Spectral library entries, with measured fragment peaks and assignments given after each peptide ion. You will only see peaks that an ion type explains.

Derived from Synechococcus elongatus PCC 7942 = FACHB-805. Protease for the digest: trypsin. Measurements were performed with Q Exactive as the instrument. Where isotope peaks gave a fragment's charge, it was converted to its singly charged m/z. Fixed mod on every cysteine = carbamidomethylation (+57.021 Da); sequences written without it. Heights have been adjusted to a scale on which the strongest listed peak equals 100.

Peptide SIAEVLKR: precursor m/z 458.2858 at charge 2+
715.446 [53.12](y6)  515.366 [13.28](y4)  416.296 [4.96](y3)  303.214 [2.53](y2)  272.159 [3.15](b3)
213.159 [2.99](internal-VL)  201.123 [28.93](b2)  201.087 [9.60](internal-AE)  185.164 [9.23](internal-VL-CO)  175.119 [22.05](y1)
173.128 [100.00](a2)  173.092 [2.22](internal-AE-CO)  112.087 [2.72](R-NH3 immonium)
Confidence: very strong, 99%

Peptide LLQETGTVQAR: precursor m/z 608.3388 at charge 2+
989.498 [76.17](y9)  861.441 [98.63](y8)  732.399 [87.21](y7)  631.351 [53.42](y6)  473.284 [14.03](y4)
374.213 [24.91](y3)  355.234 [12.39](b3)  258.109 [11.46](internal-QE)  246.157 [19.43](y2)  242.150 [27.05](internal-LQ)
240.097 [13.23](internal-QE-H2O)  230.114 [16.99](internal-QE-CO)  227.175 [47.36](b2)  199.180 [100.00](a2)  175.119 [82.32](y1)
159.076 [20.89](internal-TG)  112.087 [12.90](R-NH3 immonium)
Confidence: very strong, 99%

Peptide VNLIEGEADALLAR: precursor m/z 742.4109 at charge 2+
1270.712 [8.12](y12)  1157.606 [12.10](y11)  1044.530 [61.04](y10)  1026.532 [5.18](y10-H2O)  915.487 [40.97](y9)
729.433 [9.55](y7)  543.362 [17.55](y5)  327.203 [54.05](b3)  299.207 [6.28](a3)  246.157 [6.25](y2)
243.136 [3.00](internal-IE)  228.134 [11.15](internal-NL)  227.176 [8.45](internal-LI)  215.141 [3.39](internal-IE-CO)  214.119 [100.00](b2)
200.140 [10.31](internal-NL-CO)  199.181 [19.04](internal-LI-CO)  197.092 [6.48](b2-NH3)  175.119 [10.55](y1)
Confidence: very strong, 99%

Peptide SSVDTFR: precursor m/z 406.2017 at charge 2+
724.358 [8.94](y6)  637.331 [56.79](y5)  538.262 [100.00](y4)  521.236 [4.36](y4-NH3)  520.253 [7.59](y4-H2O)
423.235 [64.16](y3)  322.187 [7.01](y2)  305.160 [11.52](y2-NH3)  256.129 [7.97](b3-H2O)  249.123 [3.74](internal-TF)
221.128 [6.33](internal-TF-CO)  217.083 [2.06](internal-DT)  215.102 [2.55](internal-VD)  187.108 [9.11](internal-SV)  175.119 [32.32](y1)
175.072 [31.08](b2)  169.097 [7.31](internal-SV-H2O)  159.113 [28.08](internal-SV-CO)  158.092 [9.65](y1-NH3)  157.061 [6.05](b2-H2O)
147.076 [58.11](a2)  120.081 [22.27](F immonium)  112.087 [3.99](R-NH3 immonium)
Confidence: very strong, 99%

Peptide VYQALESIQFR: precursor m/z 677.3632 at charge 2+
1091.582 [31.69](y9)  1074.560 [6.51](y9-NH3)  963.525 [60.84](y8)  892.483 [29.86](y7)  887.448 [8.78](b8-NH3)
779.401 [36.33](y6)  650.363 [32.37](y5)  563.331 [9.01](y4)  462.238 [9.09](b4)  450.245 [9.70](y3)
391.198 [16.60](b3)  363.166 [3.72](internal-YQA)  322.188 [7.06](y2)  305.161 [4.64](y2-NH3)  292.128 [22.09](internal-YQ)
263.138 [16.55](b2)  235.144 [43.82](a2)  201.124 [9.67](internal-SI)  200.103 [14.36](internal-QA)  185.129 [5.13](internal-AL)
175.119 [34.42](y1)  172.108 [10.52](internal-QA-CO)  158.092 [11.61](y1-NH3)  157.134 [10.27](internal-AL-CO)  136.076 [100.00](Y immonium)
120.081 [25.42](F immonium)
Confidence: very strong, 99%